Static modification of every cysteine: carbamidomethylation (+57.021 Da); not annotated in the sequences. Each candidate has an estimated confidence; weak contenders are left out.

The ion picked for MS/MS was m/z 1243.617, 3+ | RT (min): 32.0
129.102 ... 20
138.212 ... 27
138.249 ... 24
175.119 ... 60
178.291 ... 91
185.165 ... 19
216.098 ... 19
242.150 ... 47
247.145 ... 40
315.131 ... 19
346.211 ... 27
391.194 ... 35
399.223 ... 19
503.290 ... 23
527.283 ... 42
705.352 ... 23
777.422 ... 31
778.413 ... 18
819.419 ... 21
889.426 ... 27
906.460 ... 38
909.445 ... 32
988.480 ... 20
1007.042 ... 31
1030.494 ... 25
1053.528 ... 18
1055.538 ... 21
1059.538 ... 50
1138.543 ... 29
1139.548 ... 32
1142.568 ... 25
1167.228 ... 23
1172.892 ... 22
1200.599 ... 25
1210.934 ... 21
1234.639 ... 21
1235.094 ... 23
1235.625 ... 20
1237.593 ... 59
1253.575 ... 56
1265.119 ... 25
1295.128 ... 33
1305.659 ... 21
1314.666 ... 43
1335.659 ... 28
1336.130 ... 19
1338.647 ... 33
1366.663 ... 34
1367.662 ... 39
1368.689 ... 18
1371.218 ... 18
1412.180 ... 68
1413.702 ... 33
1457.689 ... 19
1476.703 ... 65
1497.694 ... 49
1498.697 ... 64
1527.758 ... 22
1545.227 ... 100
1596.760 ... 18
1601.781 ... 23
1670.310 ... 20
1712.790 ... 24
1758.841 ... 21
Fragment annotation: 175.119 = y1, 391.194 = y3, 1059.538 = y10, 1007.042 = y19²⁺, 1295.128 = y24²⁺, 1338.647 = y25²⁺, 1412.180 = y26²⁺, 1476.703 = y27²⁺, 1545.227 = y28²⁺, 1601.781 = y29²⁺, 1758.841 = y32²⁺, 1172.892 = y32³⁺, 527.283 = b5, 777.422 = b7, 906.460 = b8, 1053.528 = b9, 1335.659 = b24²⁺, 889.426 = b8-NH3, 185.165 = a2, 1237.593 = p-H2O³⁺, 315.131 = QDA internal
Possible peptides:
#1 VLQDAIHEFSGTCEELRVTIANADLALAQGDTDR (strong, 90%)
PTMs: only the fixed ones
Formula: C157H254N46O57S
Share of listed intensity explained: 40%
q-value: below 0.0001
From protein: Tetratricopeptide repeat protein 21B (Ttc21b, Q0HA38)
Protein's organism: Mus musculus

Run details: Species: Mus musculus. The sample: material: chromatoid body from testis; genotype: control (Smg6 floxed, Ngn3-Cre negative); extract: DDX4 immunoprecipitation (chromatoid body isolation). The enzyme used for digestion was trypsin. Which instrument and fragmentation? LTQ Orbitrap Elite and HCD.